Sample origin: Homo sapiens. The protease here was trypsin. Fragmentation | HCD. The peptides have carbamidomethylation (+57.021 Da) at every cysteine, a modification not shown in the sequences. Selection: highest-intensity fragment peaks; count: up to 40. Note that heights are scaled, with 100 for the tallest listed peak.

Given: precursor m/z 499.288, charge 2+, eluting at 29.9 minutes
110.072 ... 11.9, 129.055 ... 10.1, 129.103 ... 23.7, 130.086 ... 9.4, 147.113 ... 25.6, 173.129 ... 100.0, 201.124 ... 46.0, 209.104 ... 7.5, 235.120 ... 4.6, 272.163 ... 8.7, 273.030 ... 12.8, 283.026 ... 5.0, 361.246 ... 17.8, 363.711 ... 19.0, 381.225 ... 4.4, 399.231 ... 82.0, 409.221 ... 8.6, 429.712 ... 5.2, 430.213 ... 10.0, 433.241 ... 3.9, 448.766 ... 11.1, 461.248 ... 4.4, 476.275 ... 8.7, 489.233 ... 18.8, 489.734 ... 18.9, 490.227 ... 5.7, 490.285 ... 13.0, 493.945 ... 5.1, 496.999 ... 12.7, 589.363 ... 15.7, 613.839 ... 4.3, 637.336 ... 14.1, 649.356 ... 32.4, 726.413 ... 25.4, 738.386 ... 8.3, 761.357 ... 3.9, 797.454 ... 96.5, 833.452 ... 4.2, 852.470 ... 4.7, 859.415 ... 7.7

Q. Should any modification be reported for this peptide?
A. Yes, the following: deamidation on N6.

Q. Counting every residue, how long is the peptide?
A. Length: 9 residues.

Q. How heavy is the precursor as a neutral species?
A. 996.561 Da, the result of (m/z minus 1.00728) times 2.

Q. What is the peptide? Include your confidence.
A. TVAHLN(+0.98)TLK
Probability correct: 0.99

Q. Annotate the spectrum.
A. 110.07 H immonium, 129.10 y1-H2O, 130.09 y1-NH3, 147.11 y1, 173.13 a2, 201.12 b2, 209.10 int AH, 272.16 b3, 361.25 y3, 363.71 y6²⁺, 381.23 a4, 399.23 y7²⁺, 409.22 b4, 448.77 y8²⁺, 476.28 y4, 490.29 p-H2O²⁺, 589.36 y5, 637.34 b6, 726.41 y6, 738.39 b7, 797.45 y7, 833.45 b8-H2O

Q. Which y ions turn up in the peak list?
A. y1, y3, y4, y5, y6, y7 and y8.

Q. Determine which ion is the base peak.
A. For m/z 173.129, the assignment is a2: the first 2 residues (TV), charge 1+, minus CO.

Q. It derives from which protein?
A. PiggyBac transposable element-derived protein 1 (PGBD1, Q96JS3), residues 307 to 315.

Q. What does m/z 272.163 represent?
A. The ion observed at m/z 272.163 is b3. It represents the first 3 residues (TVA), charge 1+.